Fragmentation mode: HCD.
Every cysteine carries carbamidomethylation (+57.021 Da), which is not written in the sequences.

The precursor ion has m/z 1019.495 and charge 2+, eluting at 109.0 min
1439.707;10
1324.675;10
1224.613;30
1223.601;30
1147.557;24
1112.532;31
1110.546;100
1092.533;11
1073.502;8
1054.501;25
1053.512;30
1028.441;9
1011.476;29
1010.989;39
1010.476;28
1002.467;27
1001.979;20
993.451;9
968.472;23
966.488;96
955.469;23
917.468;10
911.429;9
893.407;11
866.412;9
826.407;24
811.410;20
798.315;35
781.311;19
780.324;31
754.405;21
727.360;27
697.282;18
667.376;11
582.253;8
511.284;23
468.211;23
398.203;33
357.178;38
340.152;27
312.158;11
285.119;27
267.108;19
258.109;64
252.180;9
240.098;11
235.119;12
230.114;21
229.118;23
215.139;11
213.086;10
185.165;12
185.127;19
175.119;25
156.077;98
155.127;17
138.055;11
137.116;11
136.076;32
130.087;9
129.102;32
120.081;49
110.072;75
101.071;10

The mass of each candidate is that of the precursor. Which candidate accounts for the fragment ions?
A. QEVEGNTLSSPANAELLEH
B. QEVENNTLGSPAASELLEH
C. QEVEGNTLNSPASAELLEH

Option B.

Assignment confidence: 99%
Fragment matches: 101.071 -> a1, 110.072 -> Imm-H, 156.077 -> y1, 215.139 -> internal TL, 229.118 -> internal EV, 230.114 -> a2, 240.098 -> b2-H2O, 258.109 -> b2, 267.108 -> y2-H2O, 285.119 -> y2, 340.152 -> b3-NH3, 357.178 -> b3, 398.203 -> y3, 468.211 -> b4-H2O, 511.284 -> y4, 582.253 -> b5-H2O, 697.282 -> b6-NH3, 727.360 -> y6, 798.315 -> b7-NH3, 955.469 -> y18++, 966.488 -> y9, 1010.476 -> precursor-H2O++, 1010.989 -> precursor-NH3++, 1053.512 -> y10, 1092.533 -> y11-H2O, 1110.546 -> y11, 1324.675 -> y13